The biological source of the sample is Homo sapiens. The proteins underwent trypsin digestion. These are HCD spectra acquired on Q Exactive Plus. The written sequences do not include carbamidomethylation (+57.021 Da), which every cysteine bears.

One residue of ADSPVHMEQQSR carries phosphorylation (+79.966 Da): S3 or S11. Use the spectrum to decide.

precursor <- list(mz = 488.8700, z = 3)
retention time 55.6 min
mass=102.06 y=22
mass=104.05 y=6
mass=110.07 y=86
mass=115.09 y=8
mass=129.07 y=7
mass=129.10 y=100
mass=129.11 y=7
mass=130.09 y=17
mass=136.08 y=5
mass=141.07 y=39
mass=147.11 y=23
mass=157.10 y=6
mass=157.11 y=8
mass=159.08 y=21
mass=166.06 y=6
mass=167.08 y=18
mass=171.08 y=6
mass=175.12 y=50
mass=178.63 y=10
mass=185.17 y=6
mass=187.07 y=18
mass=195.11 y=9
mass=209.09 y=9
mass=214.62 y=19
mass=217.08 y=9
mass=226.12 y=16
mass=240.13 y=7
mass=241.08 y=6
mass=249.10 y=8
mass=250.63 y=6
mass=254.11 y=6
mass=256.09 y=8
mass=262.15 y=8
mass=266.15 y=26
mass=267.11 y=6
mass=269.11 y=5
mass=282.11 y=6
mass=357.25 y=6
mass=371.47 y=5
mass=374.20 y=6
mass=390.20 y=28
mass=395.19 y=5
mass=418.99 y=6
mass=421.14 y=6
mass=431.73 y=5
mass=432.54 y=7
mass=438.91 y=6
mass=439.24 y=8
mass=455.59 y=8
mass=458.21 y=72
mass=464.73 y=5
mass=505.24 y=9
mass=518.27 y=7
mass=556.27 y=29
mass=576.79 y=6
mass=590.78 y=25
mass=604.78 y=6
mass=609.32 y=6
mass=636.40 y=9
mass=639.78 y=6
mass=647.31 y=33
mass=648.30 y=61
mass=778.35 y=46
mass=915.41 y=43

Fits S3, not S11: y7^2 at 458.21, y6 at 778.35 and y7 at 915.41. site: S3 | peptide: ADS[+79.9663]PVHMEQQSR.

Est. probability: 99%
Explained peaks:
  110.07 imm H
  458.21 y7^2
  648.30 y11-98^2
  175.12 y1
  778.35 y6
  915.41 y7
  647.31 y5
  556.27 y9^2
  590.78 y10-98^2
  102.06 imm E
  159.08 a2
  187.07 b2
  256.09 b3-98
  157.11 y1-18
  262.15 y2
  518.27 y4
  250.63 y4-18^2
  104.05 imm M
  269.11 internal-HM